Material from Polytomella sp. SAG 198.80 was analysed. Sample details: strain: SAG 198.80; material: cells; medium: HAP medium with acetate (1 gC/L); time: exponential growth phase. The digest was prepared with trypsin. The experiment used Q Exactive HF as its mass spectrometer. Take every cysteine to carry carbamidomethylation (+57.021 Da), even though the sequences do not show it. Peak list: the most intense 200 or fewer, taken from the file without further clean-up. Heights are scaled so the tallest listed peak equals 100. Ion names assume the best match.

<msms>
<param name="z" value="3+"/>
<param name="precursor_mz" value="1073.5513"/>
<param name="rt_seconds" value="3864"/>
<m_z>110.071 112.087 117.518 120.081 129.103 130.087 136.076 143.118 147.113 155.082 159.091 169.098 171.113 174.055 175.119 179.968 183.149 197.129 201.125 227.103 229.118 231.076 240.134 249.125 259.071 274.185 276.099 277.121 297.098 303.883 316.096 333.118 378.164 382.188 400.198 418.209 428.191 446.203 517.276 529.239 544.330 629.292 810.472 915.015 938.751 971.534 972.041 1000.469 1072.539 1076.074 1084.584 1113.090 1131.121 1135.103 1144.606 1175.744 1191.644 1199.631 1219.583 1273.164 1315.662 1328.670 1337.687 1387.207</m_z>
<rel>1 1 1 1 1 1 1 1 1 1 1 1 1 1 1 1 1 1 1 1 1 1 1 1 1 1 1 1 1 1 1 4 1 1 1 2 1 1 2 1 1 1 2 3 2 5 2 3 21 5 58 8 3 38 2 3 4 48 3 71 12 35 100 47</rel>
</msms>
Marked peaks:
m/z 175.119: y1 +R
m/z 544.330: y5
m/z 971.534: y18++
m/z 1084.584: y20++ +PE
m/z 1135.103: y21++ +T
m/z 1199.631: y22++ +E
m/z 1273.164: y23++ +F
m/z 1337.687: y24++ +E
m/z 1387.207: y25++ +V
m/z 276.099: b2 +GW(+31.99)
m/z 333.118: b3 +G
m/z 446.203: b4 +L
m/z 1000.469: y9-NH3
m/z 1315.662: y12-NH3
m/z 1076.074: y20-NH3++
m/z 1328.670: y24-H2O++
m/z 428.191: b4-H2O
m/z 418.209: a4
m/z 143.118: int. GL-CO
m/z 171.113: int. GL
m/z 201.125: int. VE-CO
m/z 227.103: int. PE
m/z 229.118: int. VE
m/z 378.164: int. FET
m/z 112.087: imm. R-NH3
m/z 120.081: imm. F
m/z 159.091: imm. W
m/z 972.041: y18++ isotope
Likeliest peptide: GW(+31.99)GLVEFETPELAIQAITTLNETEVGGRR (about even)